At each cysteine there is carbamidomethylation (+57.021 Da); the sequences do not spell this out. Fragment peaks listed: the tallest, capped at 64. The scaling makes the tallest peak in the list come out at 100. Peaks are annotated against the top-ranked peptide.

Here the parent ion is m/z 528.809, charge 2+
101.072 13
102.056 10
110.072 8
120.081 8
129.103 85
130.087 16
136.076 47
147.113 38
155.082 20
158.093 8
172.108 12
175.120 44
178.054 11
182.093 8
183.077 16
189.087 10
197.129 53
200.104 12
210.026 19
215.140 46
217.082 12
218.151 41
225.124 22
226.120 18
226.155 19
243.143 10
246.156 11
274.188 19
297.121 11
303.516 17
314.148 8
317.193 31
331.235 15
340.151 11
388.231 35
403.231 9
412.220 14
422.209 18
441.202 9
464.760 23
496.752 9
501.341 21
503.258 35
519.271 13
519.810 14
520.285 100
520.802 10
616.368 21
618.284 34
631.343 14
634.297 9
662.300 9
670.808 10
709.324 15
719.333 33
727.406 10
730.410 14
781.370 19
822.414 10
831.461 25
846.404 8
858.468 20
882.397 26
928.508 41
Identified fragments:
| m/z | ion |
|---|---|
| 175.12 | y1 |
| 274.19 | y2 |
| 403.23 | y3 |
| 631.34 | y5 |
| 730.41 | y6 |
| 831.46 | y7 |
| 928.51 | y8 |
| 464.76 | y8(2+) |
| 226.16 | b2 |
| 158.09 | y1-17 |
| 102.06 | immonium E |
Proposed peptide: KPTVIDEVR
Match probability: 65%
Runners-up: KPTVLDEVR (30%)
These differ only by I and L, which have the same mass.
Probably mixed in: QANQDGLLAK (2+, m/z 529.29): y1 147.11, b2 200.10, y2 218.15, b3 314.15, y3 331.24, y5 501.34, y6 616.37, y8 858.47

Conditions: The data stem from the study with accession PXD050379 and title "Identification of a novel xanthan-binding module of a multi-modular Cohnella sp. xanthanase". The specimen is from Cohnella sp. Recorded for this sample: strain: 56 VKM B-36720; genome: JAZDQE000000000; material: culture supernatant (secretome); extract: in-gel tryptic digest. Enzymatic digestion was performed using trypsin. MS instrument: Q Exactive HF | fragmentation: HCD.